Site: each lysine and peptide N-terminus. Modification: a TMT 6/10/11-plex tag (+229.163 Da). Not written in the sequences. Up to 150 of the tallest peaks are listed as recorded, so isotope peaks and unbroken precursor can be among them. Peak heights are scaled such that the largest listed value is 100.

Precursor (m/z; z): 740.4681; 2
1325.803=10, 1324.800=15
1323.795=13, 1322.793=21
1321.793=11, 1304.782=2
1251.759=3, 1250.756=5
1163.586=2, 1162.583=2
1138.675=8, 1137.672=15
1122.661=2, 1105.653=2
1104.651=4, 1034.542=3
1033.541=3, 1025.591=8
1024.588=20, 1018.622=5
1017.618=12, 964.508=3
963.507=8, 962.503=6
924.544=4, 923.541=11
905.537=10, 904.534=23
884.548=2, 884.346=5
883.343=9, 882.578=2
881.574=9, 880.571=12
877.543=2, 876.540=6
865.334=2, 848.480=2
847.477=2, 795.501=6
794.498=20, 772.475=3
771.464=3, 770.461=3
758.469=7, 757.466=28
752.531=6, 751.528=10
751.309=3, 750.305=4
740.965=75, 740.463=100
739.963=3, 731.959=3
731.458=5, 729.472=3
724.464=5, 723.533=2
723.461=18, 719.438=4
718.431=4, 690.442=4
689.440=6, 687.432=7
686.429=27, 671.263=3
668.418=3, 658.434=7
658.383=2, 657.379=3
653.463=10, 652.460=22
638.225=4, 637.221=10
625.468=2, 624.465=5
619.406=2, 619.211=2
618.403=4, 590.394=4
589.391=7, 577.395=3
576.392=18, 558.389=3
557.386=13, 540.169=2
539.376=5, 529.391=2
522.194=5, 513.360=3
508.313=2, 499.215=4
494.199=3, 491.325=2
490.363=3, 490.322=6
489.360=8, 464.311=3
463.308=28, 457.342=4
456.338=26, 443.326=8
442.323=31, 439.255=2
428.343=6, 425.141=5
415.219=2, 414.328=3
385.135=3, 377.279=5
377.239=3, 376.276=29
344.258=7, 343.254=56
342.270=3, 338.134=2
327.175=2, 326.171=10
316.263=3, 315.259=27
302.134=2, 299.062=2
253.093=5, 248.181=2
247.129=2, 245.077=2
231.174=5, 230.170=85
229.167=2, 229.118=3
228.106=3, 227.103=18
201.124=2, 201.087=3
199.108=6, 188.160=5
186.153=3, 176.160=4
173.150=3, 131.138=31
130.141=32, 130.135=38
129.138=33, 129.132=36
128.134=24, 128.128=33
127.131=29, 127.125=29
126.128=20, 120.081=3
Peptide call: LLTEAFLSK
Match confidence: 90%
Monoisotopic mass: 1478.9114 Da
Mass error: +6.9 ppm
Cleavages seen: 8 of 8
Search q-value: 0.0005
Taxon: Drosophila melanogaster
Precursor neutral mass: 1478.922 Da
Fragment annotation: 120.081 [imm(F)]; 126.128 [tag reporter]; 127.125 [tag reporter]; 127.131 [tag reporter]; 128.128 [tag reporter]; 128.134 [tag reporter]; 129.132 [tag reporter]; 129.138 [tag reporter]; 130.135 [tag reporter]; 130.141 [tag reporter]; 131.138 [tag reporter]; 201.087 [int EA]; 201.124 [int LS]; 230.170 [intact tag]; 231.174 [intact tag 13C]; 302.134 [int TEA]; 315.259 [a1]; 316.263 [a1 13C]; 343.254 [b1]; 344.258 [b1 13C]; 376.276 [y1]; 377.279 [y1 13C]; 415.219 [int LTEA]; 428.343 [a2]; 456.338 [b2]; 457.342 [b2 13C]; 463.308 [y2]; 464.311 [y2 13C]; 529.391 [a3]; 539.376 [b3-H2O]; 557.386 [b3]; 558.389 [b3 13C]; 576.392 [y3]; 577.395 [y3 13C]; 658.434 [a4]; 668.418 [b4-H2O]; 686.429 [b4]; 687.432 [b4 13C]; 723.461 [y4]; 724.464 [y4 13C]; 729.472 [a5]; 731.458 [prec-H2O^2]; 731.959 [prec-H2O^2 13C]; 740.463 [prec^2]; 740.965 [prec^2 13C]; 757.466 [b5]; 758.469 [b5 13C]; 794.498 [y5]; 795.501 [y5 13C]; 876.540 [a6]; 877.543 [a6 13C]; 904.534 [b6]; 905.537 [b6 13C]; 923.541 [y6]; 924.544 [y6 13C]; 1017.618 [b7]; 1018.622 [b7 13C]; 1024.588 [y7]; 1025.591 [y7 13C]; 1104.651 [b8]; 1105.653 [b8 13C]; 1137.672 [y8]; 1138.675 [y8 13C]

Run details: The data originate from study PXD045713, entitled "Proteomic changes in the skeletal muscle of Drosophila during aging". Biological source: Drosophila melanogaster. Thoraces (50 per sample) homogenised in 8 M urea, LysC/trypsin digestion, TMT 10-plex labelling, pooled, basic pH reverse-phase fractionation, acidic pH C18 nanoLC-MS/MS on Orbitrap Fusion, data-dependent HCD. Conditions of this sample: run type: fraction series; strain: w1118; material: thorax (skeletal muscle), male; mixed conditions: age 1 week and 8 weeks; fraction: 15. Peptides were generated by digestion with trypsin. Instrument: Orbitrap Fusion, HCD.